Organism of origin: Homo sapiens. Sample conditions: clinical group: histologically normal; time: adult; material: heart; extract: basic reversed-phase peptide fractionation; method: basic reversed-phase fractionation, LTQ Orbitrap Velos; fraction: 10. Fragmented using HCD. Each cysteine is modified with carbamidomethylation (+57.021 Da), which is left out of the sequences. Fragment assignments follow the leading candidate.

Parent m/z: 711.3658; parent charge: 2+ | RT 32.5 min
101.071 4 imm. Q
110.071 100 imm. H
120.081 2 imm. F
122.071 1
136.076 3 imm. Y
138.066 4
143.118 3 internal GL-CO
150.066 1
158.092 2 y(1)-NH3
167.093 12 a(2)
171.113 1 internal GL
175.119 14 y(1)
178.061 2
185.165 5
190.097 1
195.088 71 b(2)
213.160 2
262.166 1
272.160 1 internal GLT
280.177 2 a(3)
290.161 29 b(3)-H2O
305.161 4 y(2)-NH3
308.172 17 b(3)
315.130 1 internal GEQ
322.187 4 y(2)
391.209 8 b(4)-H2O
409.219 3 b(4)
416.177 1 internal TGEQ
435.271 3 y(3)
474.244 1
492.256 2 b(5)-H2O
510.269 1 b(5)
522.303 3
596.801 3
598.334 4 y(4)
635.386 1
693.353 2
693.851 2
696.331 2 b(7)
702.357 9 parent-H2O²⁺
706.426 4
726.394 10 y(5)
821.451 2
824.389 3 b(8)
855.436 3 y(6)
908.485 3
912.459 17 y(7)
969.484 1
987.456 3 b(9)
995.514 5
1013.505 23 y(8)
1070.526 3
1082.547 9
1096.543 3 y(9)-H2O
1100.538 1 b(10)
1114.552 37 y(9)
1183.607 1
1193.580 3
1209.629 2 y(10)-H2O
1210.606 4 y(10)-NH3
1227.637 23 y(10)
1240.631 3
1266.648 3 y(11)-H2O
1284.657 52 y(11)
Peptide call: HGLTTGEQYIFR [99%]
Chemical formula: C64H96N18O19; Precursor error: +5.0 ppm; Matched intensity: 88%; Precursor neutral mass: 1420.717 Da
Probably mixed in: VLQSSSDAIYLAR (2+, m/z 711.89): b(2) 213.160, y(4) 522.303, y(5) 635.386, y(6) 706.426, y(7) 821.451, y(8) 908.485, y(9) 995.514, y(10) 1082.547